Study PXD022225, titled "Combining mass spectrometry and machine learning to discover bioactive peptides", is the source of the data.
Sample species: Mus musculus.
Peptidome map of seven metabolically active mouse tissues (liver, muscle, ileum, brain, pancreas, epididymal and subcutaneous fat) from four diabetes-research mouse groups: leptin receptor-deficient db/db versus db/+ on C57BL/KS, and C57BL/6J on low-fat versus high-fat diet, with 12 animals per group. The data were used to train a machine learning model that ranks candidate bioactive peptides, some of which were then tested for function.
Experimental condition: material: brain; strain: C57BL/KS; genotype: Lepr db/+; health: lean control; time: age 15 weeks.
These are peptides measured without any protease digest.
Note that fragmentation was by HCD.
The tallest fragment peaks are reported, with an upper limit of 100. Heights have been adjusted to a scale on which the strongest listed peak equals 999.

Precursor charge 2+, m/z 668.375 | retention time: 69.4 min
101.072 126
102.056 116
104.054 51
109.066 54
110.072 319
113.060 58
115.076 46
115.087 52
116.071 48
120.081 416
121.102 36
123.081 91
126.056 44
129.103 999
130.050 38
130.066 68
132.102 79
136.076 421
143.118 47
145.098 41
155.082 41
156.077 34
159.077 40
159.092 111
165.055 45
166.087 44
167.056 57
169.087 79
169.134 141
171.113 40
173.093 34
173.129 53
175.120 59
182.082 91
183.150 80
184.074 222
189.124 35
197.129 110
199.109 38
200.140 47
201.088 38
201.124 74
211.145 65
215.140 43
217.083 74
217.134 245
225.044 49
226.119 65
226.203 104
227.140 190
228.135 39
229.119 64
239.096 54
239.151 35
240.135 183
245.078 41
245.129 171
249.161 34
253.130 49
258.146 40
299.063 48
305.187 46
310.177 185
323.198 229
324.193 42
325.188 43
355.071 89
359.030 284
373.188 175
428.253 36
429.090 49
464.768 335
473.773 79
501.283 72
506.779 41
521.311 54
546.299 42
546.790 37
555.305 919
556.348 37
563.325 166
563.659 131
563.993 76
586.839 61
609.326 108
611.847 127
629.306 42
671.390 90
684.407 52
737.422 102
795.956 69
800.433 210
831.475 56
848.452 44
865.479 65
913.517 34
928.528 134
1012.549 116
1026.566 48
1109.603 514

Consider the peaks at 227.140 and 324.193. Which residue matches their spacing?
The interval measures 97.053 and matches proline (P), residue mass 97.053.

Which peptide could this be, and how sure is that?
[+42.0106]-ALPFQKGLEKY
Chance of being right: 99%

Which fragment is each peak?
immonium Q (101.072); immonium E (102.056); immonium F (120.081); immonium Y (136.076); y(1) (182.082); b(2) (227.140); y(2) (310.177); b(3) (324.193); int(PFQ) (373.188); int(KGLE) (428.253); int(PFQK) (501.283); y(8)++ (506.779); y(9)-H2O++ (546.299); y(9)-NH3++ (546.790); y(9)++ (555.305); y(5) (609.326); y(10)++ (611.847); int(PFQKGL) (671.390); y(6) (737.422); y(7)-NH3 (848.452); y(7) (865.479); y(8) (1012.549); b(9) (1026.566); y(9) (1109.603)

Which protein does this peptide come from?
Tropomodulin-2 (Tmod2, Q9JKK7), residues 2 to 12.

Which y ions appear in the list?
y1, y2, y5, y6, y7, y8, y9 and y10.

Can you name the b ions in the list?
b2, b3 and b9.

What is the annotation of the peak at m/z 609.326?
The signal at m/z 609.326 is annotated y(5): the last 5 residues (GLEKY), charge 1+.